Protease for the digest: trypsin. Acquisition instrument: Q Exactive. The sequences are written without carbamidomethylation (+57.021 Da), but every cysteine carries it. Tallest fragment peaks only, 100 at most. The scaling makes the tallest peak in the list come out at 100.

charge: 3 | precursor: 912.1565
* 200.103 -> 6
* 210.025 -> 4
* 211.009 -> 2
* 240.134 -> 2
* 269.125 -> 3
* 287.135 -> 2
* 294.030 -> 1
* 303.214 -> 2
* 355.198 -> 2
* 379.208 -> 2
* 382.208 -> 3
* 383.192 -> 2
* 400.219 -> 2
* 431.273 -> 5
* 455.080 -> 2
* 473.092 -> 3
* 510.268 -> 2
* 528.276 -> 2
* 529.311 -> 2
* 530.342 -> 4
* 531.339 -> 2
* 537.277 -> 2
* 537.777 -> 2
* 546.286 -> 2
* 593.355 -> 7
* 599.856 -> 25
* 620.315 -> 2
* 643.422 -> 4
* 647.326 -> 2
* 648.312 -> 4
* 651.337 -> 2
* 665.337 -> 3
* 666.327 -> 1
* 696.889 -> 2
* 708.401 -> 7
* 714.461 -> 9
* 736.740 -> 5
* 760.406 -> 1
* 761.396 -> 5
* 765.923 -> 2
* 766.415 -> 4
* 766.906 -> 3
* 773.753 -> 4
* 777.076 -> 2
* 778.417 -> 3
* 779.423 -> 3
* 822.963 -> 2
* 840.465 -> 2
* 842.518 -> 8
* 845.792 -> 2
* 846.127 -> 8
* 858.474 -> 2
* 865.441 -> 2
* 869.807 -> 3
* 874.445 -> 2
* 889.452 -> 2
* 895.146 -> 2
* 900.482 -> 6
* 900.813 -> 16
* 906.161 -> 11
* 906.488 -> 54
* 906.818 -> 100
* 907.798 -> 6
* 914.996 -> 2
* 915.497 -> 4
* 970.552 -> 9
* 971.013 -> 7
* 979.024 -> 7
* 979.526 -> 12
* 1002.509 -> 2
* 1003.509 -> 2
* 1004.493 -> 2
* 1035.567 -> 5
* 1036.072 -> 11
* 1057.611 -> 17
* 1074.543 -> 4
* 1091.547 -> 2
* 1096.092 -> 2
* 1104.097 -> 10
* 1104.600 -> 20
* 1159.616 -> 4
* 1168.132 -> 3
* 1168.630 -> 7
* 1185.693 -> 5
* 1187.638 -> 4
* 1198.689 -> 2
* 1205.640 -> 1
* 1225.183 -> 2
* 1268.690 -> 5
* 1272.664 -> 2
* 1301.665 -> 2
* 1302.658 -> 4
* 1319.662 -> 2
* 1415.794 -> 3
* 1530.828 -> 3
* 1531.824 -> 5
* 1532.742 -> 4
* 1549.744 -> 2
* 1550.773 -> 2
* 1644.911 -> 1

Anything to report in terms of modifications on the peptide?
Negative.

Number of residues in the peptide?
Residues: 24.

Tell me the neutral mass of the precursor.
2733.448 Da [(m/z − 1.00728) × 3].

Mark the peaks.
b8 906.488, y19^2 iso1 1104.600, y9 1057.611, y17^2 iso1 979.526, y18^2 iso1 1036.072, parent-H2O^3 906.161, y19^2 1104.097, y6 714.461, y7 842.518, y10^2 593.355, y17^2 979.024, y12^2 708.401, y20^2 iso1 1168.630, b2 200.103, y18^2 1035.567, y3 431.273, y13 iso1 1531.824, b7-NH3 761.396, y10 1185.693, y20-NH3^2 1159.616, y4 530.342, y5 643.422, b14-NH3 1532.742, b6-NH3 648.312, b10-NH3 1074.543, b12-NH3 1302.658, y13 1530.828, b6 665.337, b4-H2O 382.208, b3-H2O 269.125, y20^2 1168.132, b7 iso1 779.423, b7 778.417, y12 1415.794, b5-H2O 510.268, y2 303.214, b3 287.135, b9-NH3 1003.509, b10-NH3^2 537.777, b10^2 546.286, b10-H2O^2 537.277, y13^2 765.923, b8-NH3 889.452, y22^3 845.792, b12-H2O^2 651.337, b6-H2O 647.326, b10 1091.547, y16^2 914.996, b4 400.219, b16-NH3^2 874.445, b12 1319.662, y9^2 529.311, b9-H2O 1002.509, int(IQH) 379.208, b4-NH3 383.192, b12-H2O 1301.665, b5 528.276, b14 1549.744, b7-H2O 760.406

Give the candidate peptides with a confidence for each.
QASIQHIQNAIDTEKSQQALVQKR
Posterior probability: 0.99